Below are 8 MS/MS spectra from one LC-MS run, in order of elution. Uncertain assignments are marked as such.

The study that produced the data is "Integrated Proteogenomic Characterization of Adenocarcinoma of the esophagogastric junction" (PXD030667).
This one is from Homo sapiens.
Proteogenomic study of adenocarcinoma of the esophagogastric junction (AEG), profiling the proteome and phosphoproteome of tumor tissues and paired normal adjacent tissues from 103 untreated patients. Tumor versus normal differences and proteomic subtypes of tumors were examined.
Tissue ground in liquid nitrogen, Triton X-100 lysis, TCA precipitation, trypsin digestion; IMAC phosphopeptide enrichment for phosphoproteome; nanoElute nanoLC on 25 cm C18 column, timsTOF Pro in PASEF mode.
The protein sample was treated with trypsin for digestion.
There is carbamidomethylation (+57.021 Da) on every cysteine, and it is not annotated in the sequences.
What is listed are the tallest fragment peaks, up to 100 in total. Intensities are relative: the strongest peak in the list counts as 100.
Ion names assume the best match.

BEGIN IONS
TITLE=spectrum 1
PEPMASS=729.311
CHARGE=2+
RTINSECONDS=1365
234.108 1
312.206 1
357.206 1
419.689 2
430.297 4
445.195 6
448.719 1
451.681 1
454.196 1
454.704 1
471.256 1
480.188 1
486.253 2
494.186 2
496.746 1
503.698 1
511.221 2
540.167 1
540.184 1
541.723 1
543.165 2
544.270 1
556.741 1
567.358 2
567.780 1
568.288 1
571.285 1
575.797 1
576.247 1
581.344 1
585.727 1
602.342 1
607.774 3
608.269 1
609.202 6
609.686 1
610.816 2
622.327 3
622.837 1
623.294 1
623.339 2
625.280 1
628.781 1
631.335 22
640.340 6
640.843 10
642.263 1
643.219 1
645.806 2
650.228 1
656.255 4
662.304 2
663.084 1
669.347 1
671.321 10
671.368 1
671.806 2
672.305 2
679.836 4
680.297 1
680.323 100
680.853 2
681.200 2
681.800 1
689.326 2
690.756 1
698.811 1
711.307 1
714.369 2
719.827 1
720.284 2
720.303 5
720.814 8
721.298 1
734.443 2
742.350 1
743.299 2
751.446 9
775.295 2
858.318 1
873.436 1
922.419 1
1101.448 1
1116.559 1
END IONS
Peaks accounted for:
y4+ 430.297
b9-H3PO4++ 494.186
b4+ 540.184
b9++ 543.165
y5+ 567.358
b5-H3PO4+ 609.202
y11++ 645.806
b11++ 656.255
parent-H3PO4++ 680.323
parent-H2O++ 720.303
parent-NH3++ 720.814
y7+ 751.446
Match: S(ph)RESS(ph)PSHGLLK
Estimated confidence: 0.80
Other contenders: SRES(ph)S(ph)PSHGLLK 0.10; S(ph)RES(ph)SPSHGLLK 0.05
Measured neutral mass: 1456.607 Da

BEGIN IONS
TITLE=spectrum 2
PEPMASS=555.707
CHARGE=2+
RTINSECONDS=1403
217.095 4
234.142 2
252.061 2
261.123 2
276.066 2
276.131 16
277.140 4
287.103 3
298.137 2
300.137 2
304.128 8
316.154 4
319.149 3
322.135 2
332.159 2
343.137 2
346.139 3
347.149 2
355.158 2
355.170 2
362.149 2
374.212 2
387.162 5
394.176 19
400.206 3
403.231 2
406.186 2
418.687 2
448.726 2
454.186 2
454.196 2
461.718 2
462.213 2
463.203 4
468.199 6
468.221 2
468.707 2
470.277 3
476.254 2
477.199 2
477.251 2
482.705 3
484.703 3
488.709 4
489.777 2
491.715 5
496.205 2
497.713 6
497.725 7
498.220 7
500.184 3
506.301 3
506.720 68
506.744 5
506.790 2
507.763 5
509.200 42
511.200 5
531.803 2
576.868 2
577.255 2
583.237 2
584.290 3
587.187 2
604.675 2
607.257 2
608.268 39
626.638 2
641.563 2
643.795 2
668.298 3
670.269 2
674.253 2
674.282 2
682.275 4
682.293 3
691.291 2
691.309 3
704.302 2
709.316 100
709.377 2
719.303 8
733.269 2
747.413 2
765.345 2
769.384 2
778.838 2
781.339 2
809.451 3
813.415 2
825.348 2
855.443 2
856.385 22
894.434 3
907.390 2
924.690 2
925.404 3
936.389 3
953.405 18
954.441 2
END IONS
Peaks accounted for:
y2+ 234.142
b3-H3PO4+ 304.128
y6++ 355.158
y3+ 394.176
y8-H3PO4++ 463.203
parent-H3PO4++ 506.720
y4+ 509.200
y5+ 608.268
y6-H2O+ 691.309
y6+ 709.316
y7+ 856.385
y8-H3PO4+ 925.404
Match: SS(ph)FTVDCSK
Estimated confidence: 0.60
Other contenders: S(ph)SFTVDCSK 0.40
Measured neutral mass: 1109.399 Da

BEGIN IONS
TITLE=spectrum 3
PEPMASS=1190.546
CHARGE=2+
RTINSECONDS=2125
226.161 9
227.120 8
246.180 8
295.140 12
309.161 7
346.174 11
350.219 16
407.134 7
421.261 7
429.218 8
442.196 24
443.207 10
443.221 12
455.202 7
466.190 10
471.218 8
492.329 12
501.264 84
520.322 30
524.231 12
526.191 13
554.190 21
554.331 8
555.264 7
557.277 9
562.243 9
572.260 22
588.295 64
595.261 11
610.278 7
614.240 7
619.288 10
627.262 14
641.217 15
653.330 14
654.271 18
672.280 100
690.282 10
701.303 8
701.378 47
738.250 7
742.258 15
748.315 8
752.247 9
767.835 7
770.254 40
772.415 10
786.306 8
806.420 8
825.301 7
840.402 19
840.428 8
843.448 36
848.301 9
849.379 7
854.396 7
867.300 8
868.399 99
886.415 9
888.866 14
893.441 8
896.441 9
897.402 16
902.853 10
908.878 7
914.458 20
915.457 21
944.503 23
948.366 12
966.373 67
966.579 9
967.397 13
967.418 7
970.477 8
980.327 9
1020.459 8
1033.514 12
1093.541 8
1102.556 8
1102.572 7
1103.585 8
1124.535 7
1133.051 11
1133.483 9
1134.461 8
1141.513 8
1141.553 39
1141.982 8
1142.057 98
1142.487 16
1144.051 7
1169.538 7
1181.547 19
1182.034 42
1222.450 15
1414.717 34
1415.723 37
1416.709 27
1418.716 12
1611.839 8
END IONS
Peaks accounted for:
b3-H2O+ 407.134
internal-PGASSA 471.218
y4+ 501.264
b4+ 526.191
y5+ 588.295
b5+ 641.217
b6-H3PO4+ 672.280
y6+ 701.378
a6+ 742.258
b6-H2O+ 752.247
b6+ 770.254
y7+ 772.415
y8+ 843.448
b7+ 867.300
b8-H3PO4+ 868.399
y9+ 944.503
b8-H2O+ 948.366
b8+ 966.373
y21-H2O++ 1033.514
y11+ 1102.572
y11+ isotope 1103.585
parent-H3PO4++ 1141.553
parent-H3PO4++ isotope 1142.057
parent-H2O++ 1181.547
parent-NH3++ 1182.034
y15+ 1414.717
y15+ isotope 1415.723
Match: T(ph)DKTDEPVPGASSATAALSPQEK
Estimated confidence: 0.75
Other contenders: TDKT(ph)DEPVPGASSATAALSPQEK 0.25
Measured neutral mass: 2379.077 Da

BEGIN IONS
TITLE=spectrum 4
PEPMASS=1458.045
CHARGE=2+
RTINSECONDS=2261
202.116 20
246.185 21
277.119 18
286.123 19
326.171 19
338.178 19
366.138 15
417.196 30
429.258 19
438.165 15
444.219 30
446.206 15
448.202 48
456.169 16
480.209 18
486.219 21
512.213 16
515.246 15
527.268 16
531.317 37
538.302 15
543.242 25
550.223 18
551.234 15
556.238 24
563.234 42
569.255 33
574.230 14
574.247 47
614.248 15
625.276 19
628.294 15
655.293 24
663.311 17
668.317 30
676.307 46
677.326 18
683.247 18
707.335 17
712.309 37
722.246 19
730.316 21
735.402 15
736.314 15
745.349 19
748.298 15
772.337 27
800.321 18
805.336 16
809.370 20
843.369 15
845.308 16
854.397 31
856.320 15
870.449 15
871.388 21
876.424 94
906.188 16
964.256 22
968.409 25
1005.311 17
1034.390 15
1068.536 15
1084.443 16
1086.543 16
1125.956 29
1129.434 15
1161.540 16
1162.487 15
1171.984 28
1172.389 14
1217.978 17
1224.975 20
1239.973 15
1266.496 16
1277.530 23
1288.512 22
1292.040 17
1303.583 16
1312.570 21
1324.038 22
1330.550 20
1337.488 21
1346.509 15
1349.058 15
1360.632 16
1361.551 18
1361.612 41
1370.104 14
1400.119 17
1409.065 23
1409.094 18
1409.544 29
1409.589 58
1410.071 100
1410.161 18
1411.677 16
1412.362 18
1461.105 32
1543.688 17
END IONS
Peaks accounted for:
b5-H2O+ 438.165
y4+ 448.202
b5+ 456.169
b6-H2O+ 551.234
y5+ 563.234
b6+ 569.255
b7+ 668.317
y6+ 676.307
y8+ 968.409
b11+ 1084.443
parent-H3PO4++ 1409.065
Match: GDAPDLVDDGEDES(ph)AEHDEYIDGDEK
Estimated confidence: 0.90
Other contenders: none
Bond coverage: 8 of 25 | Measured neutral mass: 2914.075 Da

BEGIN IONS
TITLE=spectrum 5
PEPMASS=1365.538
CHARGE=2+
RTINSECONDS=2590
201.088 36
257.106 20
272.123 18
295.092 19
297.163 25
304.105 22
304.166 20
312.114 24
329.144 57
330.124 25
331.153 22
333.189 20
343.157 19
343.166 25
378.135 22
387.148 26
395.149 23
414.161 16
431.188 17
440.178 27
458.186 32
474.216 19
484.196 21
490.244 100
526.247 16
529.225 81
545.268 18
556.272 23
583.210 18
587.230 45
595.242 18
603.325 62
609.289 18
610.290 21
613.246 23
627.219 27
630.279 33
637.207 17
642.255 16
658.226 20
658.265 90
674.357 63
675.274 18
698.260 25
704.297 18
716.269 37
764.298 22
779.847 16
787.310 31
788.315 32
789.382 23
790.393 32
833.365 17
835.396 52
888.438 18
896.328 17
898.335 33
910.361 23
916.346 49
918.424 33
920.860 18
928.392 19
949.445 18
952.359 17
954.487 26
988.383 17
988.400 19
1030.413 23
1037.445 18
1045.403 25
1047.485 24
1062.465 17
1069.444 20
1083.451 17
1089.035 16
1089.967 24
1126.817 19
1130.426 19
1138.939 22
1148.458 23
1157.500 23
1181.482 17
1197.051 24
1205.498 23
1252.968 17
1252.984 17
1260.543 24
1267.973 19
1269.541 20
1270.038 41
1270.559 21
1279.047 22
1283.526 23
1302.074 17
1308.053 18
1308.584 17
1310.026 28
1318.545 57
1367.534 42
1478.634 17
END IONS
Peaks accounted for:
b2+ 201.088
b3+ 272.123
y2+ 304.166
b4+ 329.144
internal-EAGE 387.148
b5-H2O+ 440.178
b5+ 458.186
y3+ 490.244
b6+ 529.225
y4+ 603.325
b7+ 658.265
y5+ 674.357
b8+ 787.310
y6+ 789.382
b9-H2O+ 898.335
b9+ 916.346
y7+ 918.424
y8+ 1047.485
Match: AEAGEAEEEAGAGSGS(ph)EAEEDALWER
Estimated confidence: 0.65
Other contenders: AEAGEAEEEAGAGS(ph)GSEAEEDALWER 0.35
Measured neutral mass: 2729.061 Da

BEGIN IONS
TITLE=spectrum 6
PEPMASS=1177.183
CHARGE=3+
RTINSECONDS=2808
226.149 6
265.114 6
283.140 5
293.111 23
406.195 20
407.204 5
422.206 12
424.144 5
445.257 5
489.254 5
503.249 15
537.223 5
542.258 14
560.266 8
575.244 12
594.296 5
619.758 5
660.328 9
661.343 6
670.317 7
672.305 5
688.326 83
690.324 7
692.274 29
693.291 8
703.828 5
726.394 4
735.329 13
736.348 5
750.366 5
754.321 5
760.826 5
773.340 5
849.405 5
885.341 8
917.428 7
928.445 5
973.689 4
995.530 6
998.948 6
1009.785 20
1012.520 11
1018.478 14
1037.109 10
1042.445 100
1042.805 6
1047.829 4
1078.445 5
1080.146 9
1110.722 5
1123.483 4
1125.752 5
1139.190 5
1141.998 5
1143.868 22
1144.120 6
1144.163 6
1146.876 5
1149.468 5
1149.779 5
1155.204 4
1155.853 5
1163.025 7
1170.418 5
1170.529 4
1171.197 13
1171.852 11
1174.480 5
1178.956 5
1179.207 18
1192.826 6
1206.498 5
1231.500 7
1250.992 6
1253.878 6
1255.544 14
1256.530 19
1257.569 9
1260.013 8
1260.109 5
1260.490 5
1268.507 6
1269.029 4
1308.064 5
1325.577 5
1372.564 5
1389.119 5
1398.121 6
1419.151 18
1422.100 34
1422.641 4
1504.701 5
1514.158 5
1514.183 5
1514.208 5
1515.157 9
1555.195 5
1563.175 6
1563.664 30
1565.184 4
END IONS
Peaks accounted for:
a2+ 265.114
internal-PGQ 283.140
b2+ 293.111
b3+ 406.195
b4+ 503.249
b5-H2O+ 542.258
b5+ 560.266
a6+ 660.328
b6-H2O+ 670.317
b6+ 688.326
b9+ 995.530
y10+ 1012.520
parent-H2O+++ 1171.197
b22-NH3++ 1250.992
b23++ 1308.064
y13+ 1422.641
y28++ 1514.158
Match: EYIPGQPPLSQSSDSS(ph)PTRNS(ph)EPAGLETPEAK
Estimated confidence: 0.10
Other contenders: EYIPGQPPLSQSSDS(ph)S(ph)PTRNSEPAGLETPEAK 0.10; EYIPGQPPLSQSS(ph)DSS(ph)PTRNSEPAGLETPEAK 0.10; EYIPGQPPLSQS(ph)SDSS(ph)PTRNSEPAGLETPEAK 0.05; other 0.65
Measured neutral mass: 3528.527 Da

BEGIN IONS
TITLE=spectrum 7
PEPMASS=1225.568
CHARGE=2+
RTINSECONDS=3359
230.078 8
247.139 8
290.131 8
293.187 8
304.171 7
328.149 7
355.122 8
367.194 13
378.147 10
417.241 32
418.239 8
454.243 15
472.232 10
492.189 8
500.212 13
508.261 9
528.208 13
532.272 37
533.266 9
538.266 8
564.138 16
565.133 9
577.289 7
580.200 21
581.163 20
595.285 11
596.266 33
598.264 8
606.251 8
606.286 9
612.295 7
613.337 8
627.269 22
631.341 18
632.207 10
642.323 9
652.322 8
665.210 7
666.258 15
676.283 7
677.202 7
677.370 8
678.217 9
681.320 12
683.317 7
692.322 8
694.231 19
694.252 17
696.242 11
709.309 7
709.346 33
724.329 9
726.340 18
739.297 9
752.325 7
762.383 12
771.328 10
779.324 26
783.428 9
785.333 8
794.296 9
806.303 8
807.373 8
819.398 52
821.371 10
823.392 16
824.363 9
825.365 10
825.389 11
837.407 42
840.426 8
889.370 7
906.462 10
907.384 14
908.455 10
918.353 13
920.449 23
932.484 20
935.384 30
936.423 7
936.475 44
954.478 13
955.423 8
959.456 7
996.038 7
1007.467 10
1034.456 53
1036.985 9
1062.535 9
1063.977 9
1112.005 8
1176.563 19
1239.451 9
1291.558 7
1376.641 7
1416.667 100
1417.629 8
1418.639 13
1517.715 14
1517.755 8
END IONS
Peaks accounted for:
internal-DN 230.078
b4-H3PO4+ 367.194
b3+ 378.147
y3+ 417.241
y4+ 532.272
b5+ 580.200
internal-PS(ph)SDN 581.163
b6-H3PO4+ 596.266
y5-H2O+ 613.337
y5+ 631.341
b6+ 694.252
b7-H3PO4+ 709.346
y6+ 762.383
y7+ 819.398
b8-H3PO4+ 837.407
b8-NH3+ 918.353
y8+ 932.484
b8+ 935.384
b9-H3PO4+ 936.475
b9+ 1034.456
y18++ 1036.985
parent-H3PO4++ 1176.563
y12+ 1416.667
Match: LPS(ph)SDNLQVPEEELGMVDLER
Estimated confidence: 0.55
Other contenders: LPSS(ph)DNLQVPEEELGMVDLER 0.40
Measured neutral mass: 2449.121 Da

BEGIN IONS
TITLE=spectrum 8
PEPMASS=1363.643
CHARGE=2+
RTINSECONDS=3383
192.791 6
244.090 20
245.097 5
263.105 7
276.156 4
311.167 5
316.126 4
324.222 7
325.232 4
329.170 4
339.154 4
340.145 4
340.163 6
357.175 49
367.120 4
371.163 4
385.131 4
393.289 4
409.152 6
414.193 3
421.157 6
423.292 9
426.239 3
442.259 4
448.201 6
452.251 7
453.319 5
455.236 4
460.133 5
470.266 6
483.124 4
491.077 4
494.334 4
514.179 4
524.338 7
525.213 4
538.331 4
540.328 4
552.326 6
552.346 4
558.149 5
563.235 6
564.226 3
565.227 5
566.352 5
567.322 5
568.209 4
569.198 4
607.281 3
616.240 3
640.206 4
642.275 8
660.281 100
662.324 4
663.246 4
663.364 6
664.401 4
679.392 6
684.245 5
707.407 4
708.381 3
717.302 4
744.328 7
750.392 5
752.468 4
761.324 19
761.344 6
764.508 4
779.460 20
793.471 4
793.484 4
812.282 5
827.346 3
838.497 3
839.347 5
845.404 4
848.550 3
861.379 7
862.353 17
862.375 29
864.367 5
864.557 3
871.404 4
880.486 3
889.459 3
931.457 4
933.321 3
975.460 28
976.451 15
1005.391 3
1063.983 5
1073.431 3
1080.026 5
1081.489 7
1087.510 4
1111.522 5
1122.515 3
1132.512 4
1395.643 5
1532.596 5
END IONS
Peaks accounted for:
b2+ 244.090
y2+ 276.156
b3-NH3+ 340.145
b3+ 357.175
internal-PDGD 385.131
internal-PLLV 423.292
y4+ 448.201
b4-H2O+ 452.251
b4+ 470.266
internal-PDGDE 514.179
internal-PLLVT 524.338
y5+ 563.235
b5+ 567.322
y6-H2O+ 642.275
y6+ 660.281
b6-NH3+ 663.364
y7+ 761.324
b7+ 793.484
y8+ 862.375
y9+ 975.460
y20-H3PO4++ 1080.026
y10+ 1122.515
y13+ 1532.596
Match: ENIIPLLVTSNS(ph)DQFLTTPDGDEK
Estimated confidence: 0.85
Other contenders: ENIIPLLVTS(ph)NSDQFLTTPDGDEK 0.10
Bond coverage: 14 of 23 | Measured neutral mass: 2725.271 Da